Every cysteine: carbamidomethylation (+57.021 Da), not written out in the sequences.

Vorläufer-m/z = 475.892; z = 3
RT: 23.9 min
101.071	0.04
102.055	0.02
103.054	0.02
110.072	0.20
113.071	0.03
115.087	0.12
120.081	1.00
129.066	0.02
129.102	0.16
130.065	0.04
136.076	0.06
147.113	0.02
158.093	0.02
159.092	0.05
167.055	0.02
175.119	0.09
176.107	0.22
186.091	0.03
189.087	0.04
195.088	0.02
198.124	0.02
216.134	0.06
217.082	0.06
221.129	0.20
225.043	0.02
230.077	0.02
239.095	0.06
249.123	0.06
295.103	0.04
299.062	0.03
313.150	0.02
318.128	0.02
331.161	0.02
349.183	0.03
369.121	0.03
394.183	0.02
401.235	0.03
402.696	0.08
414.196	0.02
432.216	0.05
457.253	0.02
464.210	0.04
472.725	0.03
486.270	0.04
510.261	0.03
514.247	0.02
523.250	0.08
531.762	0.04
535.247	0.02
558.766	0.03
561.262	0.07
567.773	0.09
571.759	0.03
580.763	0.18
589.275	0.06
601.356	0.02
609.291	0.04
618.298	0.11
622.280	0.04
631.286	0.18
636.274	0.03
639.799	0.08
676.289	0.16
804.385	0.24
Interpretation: FTDTR[+0.9840]KDEQER (confidence 0.90)
PTMs: citrullination on R5
Explained intensity: 60%
Protein: Elongation factor 2 (EEF2, P13639)
Protein's organism: Homo sapiens
Observed mass: 1424.654 Da
Residues whose order the peaks leave open: T4-R5, Q9-E10
Assigned peaks: 175.12 y1, 432.22 y3, 561.26 y4, 676.29 y5, 804.39 y6, 402.70 y6(2+), 531.76 y8(2+), 589.28 y9(2+), 639.80 y10(2+), 249.12 b2, 622.28 b5, 158.09 y1-NH3, 394.18 y6-NH3(2+), 472.73 y7-NH3(2+), 523.25 y8-NH3(2+), 580.76 y9-NH3(2+), 631.29 y10-NH3(2+), 221.13 a2, 189.09 internal TD-CO, 217.08 internal TD, 318.13 internal TDT, 101.07 imm(Q), 102.06 imm(E), 120.08 imm(F)

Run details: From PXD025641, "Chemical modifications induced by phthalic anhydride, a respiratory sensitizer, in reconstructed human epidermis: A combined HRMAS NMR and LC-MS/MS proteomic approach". Sample organism: Homo sapiens. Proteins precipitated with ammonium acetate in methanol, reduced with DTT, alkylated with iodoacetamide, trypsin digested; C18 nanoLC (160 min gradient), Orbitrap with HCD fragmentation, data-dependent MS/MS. Experimental condition: material: reconstructed human epidermis. Digested with trypsin. The mass spectrometer was Q Exactive HF.